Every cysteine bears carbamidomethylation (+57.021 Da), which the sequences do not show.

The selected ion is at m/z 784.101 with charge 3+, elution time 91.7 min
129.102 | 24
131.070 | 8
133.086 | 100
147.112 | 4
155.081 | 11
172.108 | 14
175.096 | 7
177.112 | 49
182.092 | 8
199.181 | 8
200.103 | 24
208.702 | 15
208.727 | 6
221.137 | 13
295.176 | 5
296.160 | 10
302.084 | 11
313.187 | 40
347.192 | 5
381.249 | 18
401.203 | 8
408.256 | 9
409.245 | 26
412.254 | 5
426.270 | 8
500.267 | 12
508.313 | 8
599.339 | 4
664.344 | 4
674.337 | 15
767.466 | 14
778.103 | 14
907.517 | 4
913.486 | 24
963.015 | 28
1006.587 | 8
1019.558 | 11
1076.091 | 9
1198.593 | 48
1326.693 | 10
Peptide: QALIVSALEVKPLENAPTEAEK
Chance of being right: 0.90
Runners-up: n/a
Modifications: none
Elemental formula: C104H176N26O35
Calculated monoisotopic mass: 2349.2791 Da
Share of listed intensity explained: 56%
Cleavages seen: 9 of 21
Annotated peaks: 147.112 -> y1; 347.192 -> y3; 674.337 -> y6; 1198.593 -> y11; 1326.693 -> y12; 913.486 -> y17^2+; 963.015 -> y18^2+; 1019.558 -> y19^2+; 1076.091 -> y20^2+; 200.103 -> b2; 313.187 -> b3; 426.270 -> b4; 129.102 -> y1-H2O; 182.092 -> b2-H2O; 295.176 -> b3-H2O; 296.160 -> b3-NH3; 408.256 -> b4-H2O; 409.245 -> b4-NH3; 508.313 -> b5-NH3; 907.517 -> b9-H2O; 1006.587 -> b10-H2O; 172.108 -> a2; 778.103 -> p-H2O^3+; 401.203 -> int(SALE)

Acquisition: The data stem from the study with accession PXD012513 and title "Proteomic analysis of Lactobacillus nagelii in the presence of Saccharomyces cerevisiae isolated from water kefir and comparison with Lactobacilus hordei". Conditions of this sample: organism: Liquorilactobacillus hordei; strain: TMW 1.1822; material: whole culture cells; treatment: none (single culture); time: 10 hour; medium: water kefir medium. Digestion enzyme: trypsin. Data were collected with HCD fragmentation on Q Exactive HF.